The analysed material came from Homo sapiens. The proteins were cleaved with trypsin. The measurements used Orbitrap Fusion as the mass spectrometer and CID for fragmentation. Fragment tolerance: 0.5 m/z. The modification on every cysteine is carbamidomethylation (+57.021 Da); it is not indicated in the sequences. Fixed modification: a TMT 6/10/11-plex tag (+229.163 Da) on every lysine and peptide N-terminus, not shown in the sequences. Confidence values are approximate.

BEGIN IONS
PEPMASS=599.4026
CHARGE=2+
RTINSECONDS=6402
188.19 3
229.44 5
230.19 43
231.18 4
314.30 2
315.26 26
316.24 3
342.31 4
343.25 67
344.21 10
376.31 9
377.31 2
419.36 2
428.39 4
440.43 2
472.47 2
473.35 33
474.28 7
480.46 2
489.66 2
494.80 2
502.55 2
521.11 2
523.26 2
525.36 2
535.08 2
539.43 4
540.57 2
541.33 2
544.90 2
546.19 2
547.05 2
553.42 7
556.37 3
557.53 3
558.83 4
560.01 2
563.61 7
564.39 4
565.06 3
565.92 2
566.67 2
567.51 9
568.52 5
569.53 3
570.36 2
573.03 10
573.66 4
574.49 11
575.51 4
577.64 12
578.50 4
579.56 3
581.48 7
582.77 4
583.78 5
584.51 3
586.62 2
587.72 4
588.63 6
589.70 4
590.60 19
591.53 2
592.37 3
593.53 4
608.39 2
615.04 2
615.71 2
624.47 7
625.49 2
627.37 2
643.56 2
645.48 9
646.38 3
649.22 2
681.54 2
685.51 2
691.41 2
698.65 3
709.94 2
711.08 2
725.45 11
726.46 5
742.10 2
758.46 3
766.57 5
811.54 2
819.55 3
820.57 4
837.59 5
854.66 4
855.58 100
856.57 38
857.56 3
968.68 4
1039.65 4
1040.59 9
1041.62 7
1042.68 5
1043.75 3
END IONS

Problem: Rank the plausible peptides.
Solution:
#1 LPLATPK (prob. 0.98)

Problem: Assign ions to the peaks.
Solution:
a1 315.26
b1 343.25
y1 376.31
y1 M+1 377.31
b2 440.43
y2 473.35
y2 M+1 474.28
b3 553.42
y3-H2O 556.37
y3 574.49
y3 M+1 575.51
prec-H2O^2 590.60
b4 624.47
b4 M+1 625.49
y4 645.48
y4 M+1 646.38
b5 725.45
b5 M+1 726.46
y5 758.46
y6-H2O 837.59
y6 855.58
y6 M+1 856.57